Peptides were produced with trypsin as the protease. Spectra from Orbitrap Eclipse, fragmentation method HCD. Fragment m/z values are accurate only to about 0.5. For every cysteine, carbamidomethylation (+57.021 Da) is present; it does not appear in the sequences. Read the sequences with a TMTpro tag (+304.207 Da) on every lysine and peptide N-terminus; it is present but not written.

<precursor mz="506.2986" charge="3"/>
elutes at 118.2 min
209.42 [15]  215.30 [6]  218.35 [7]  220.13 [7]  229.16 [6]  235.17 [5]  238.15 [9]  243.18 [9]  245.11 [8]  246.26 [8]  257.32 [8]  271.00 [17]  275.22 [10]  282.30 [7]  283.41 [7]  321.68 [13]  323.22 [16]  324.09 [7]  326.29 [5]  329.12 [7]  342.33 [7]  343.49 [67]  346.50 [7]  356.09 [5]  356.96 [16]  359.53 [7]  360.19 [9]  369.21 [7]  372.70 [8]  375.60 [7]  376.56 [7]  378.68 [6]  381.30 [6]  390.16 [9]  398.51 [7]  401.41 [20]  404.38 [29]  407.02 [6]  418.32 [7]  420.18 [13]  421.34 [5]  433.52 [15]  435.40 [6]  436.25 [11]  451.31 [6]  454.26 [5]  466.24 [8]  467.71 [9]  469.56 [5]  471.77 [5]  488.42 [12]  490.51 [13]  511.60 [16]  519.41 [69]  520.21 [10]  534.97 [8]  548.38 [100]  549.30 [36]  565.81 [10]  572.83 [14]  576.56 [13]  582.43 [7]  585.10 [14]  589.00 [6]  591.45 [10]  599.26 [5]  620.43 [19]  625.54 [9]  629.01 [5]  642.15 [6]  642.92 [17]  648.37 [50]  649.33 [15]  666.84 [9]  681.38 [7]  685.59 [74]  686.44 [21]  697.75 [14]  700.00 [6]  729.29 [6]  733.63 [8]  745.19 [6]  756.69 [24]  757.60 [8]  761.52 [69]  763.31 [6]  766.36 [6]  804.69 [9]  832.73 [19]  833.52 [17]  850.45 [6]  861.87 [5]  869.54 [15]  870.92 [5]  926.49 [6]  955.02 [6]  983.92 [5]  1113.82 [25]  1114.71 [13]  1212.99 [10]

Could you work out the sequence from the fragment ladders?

A neutral mass of 1515.874 Da follows from the precursor at m/z 506.2986 with charge 3+.

y series (read from the C-terminus; start 19.018, water plus a proton):
y 401.41: +382.39 = a gap (residues unknown)
y 548.38: +146.97 = F
y 685.59: +137.21 = H
y 756.69: +71.10 = A
y 869.54: +112.85 = L/I
y 1113.82: +244.28 = a gap that may be D + E, or F + P, or L/I + M, or M(+15.99) + P (this step gives no order)
Last y ion to MH+: 403.06 = V with the terminal +304.21

With a proton (1.007) as the starting point, the b ladder from the N-terminus reads:
b1 404.38: +403.37 = V with the terminal +304.21
b2 519.41: +115.03 = D
b3 648.37: +128.96 = E
b4 761.52: +113.15 = L/I
b5 832.73: +71.21 = A

Result: VDELAHF(382.39 Da), incomplete where a mass is shown. L stands for leucine or isoleucine, which have the same mass.

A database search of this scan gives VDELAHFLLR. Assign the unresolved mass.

382.39 = LLR (calculated 382.269)
Peptide mass: 1515.873 Da (calculated).

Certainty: 0.99
Peak identities:
401.41 → y3+
548.38 → y4+
685.59 → y5+
343.49 → y5++
756.69 → y6+
869.54 → y7+
435.40 → y7++
1113.82 → y9+
404.38 → b1+
519.41 → b2+
648.37 → b3+
761.52 → b4+
832.73 → b5+
620.43 → a3+
549.30 → y4+ iso1
649.33 → b3+ iso1
686.44 → y5+ iso1
757.60 → y6+ iso1
1114.71 → y9+ iso1